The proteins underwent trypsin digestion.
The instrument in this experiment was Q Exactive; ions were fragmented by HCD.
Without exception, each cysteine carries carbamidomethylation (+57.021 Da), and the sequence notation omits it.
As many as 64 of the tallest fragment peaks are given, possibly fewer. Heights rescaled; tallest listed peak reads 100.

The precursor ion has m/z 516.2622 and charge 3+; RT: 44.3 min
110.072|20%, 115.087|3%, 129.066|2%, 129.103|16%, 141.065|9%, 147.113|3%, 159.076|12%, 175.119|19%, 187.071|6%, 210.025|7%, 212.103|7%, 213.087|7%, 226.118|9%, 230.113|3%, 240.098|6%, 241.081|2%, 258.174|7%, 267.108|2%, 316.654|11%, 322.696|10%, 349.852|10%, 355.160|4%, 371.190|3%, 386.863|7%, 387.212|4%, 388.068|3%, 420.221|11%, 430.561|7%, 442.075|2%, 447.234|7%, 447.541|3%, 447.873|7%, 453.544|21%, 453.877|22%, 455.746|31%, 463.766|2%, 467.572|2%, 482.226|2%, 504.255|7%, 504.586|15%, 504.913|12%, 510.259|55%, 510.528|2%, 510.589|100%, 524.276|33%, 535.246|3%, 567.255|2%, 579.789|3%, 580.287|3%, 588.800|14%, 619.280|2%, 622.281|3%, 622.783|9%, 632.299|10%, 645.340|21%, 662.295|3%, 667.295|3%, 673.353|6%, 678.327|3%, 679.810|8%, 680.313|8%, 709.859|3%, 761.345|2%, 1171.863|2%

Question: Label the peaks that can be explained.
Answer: 175.119 -> y(1), 258.174 -> y(4) 2+, 322.696 -> y(5) 2+, 387.212 -> y(6) 2+, 455.746 -> y(7) 2+, 524.276 -> y(8) 2+, 588.800 -> y(9) 2+, 645.340 -> y(10) 2+, 430.561 -> y(10) 3+, 709.859 -> y(11) 2+, 371.190 -> b(3), 447.234 -> y(7)-NH3 2+, 579.789 -> y(9)-H2O 2+, 580.287 -> y(9)-NH3 2+, 240.098 -> b(2)-H2O, 241.081 -> b(2)-NH3, 482.226 -> b(4)-H2O, 619.280 -> b(5)-H2O, 678.327 -> b(11)-NH3 2+, 230.113 -> a(2), 510.259 -> parent-H2O 3+, 510.589 -> parent-NH3 3+, 267.108 -> EH internal, 110.072 -> immonium H

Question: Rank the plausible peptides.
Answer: QEIEHHEEAIRR
Conf.: 99%